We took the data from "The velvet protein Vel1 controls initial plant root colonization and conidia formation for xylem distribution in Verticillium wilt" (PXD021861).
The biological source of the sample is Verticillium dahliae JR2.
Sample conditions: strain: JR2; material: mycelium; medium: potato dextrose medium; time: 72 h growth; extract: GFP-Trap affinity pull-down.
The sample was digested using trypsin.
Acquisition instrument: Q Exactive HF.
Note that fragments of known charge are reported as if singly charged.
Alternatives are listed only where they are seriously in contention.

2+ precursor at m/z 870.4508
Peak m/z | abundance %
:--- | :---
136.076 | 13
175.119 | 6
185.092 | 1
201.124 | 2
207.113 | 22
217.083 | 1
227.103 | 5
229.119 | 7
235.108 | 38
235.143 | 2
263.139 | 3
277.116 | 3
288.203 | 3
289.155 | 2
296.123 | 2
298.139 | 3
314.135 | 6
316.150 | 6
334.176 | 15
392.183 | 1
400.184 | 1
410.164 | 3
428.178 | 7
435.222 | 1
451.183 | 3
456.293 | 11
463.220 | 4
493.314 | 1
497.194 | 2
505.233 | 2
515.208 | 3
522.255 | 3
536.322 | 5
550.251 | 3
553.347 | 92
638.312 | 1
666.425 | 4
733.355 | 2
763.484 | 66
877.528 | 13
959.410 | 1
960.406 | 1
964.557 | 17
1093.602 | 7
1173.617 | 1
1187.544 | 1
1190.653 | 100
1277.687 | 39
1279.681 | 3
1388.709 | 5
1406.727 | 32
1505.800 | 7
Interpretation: AYVESPESNPLPPALR (confident)
Modifications: none; Calculated mass: 1738.8890 Da; Backbone bonds with an ion: 13 of 15; Observed mass: 1738.887 Da
Fragment matches: 1190.653 y11+; 553.347 y5+; 763.484 y7+; 1277.687 y12+; 235.108 b2+; 1406.727 y13+; 207.113 a2+; 964.557 y9+; 334.176 b3+; 136.076 Imm-Y; 877.528 y8+; 456.293 y4+; 229.119 int. VE; 428.178 int. PESN; 1505.800 y14+; 1093.602 y10+; 316.150 int. VES; 314.135 int. ESP; 175.119 y1+; 1388.709 y13-H2O+; 536.322 y5-NH3+; 227.103 int. PE; 463.220 b4+; 666.425 y6+; 550.251 b5+; 522.255 a5+; 298.139 int. VES-H2O; 263.139 int. YV; 288.203 y2+; 296.123 int. ESP-H2O; 201.124 int. VE-CO; 235.143 int. YV-CO; 960.406 b9-H2O+ M+1; 435.222 a4+; 638.312 int. PESNPL; 392.183 int. YVE; 959.410 b9-H2O+; 185.092 int. SP; 217.083 int. ES